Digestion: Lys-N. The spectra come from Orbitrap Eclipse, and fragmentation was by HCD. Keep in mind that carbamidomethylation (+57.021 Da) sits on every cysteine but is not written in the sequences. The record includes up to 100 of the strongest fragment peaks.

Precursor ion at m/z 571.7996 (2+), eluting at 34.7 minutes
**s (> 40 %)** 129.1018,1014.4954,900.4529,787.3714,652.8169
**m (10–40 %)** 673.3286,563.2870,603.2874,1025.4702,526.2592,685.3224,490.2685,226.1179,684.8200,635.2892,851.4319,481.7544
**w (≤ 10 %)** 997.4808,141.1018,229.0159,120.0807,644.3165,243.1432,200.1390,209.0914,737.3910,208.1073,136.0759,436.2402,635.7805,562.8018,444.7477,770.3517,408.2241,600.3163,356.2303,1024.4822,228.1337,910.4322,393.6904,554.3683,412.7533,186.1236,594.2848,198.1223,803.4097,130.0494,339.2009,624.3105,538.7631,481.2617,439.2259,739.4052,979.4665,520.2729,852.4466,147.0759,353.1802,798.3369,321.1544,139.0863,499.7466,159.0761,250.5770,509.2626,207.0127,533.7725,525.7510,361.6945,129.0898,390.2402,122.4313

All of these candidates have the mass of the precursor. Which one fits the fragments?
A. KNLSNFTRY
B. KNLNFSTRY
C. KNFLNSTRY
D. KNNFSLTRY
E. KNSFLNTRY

(B)
Matches (b and y ions) = 7 for A, 9 for B, 6 for C, 5 for D and 5 for E.

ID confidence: near certain, 99%
Explained peaks: 120.0807: F immonium | 136.0759: Y immonium | 200.1390: int. NL-CO | 226.1179: b2-NH3 | 228.1337: int. NL | 243.1432: b2 | 321.1544: y2-NH3 | 339.2009: b3-NH3 | 356.2303: b3 | 439.2259: y3 | 481.2617: b8^2 | 526.2592: y4 | 562.8018: parent-H2O^2 | 563.2870: parent-NH3^2 | 600.3163: b5-NH3 | 673.3286: y5 | 770.3517: y6-NH3 | 787.3714: y6 | 900.4529: y7 | 997.4808: y8-NH3 | 1014.4954: y8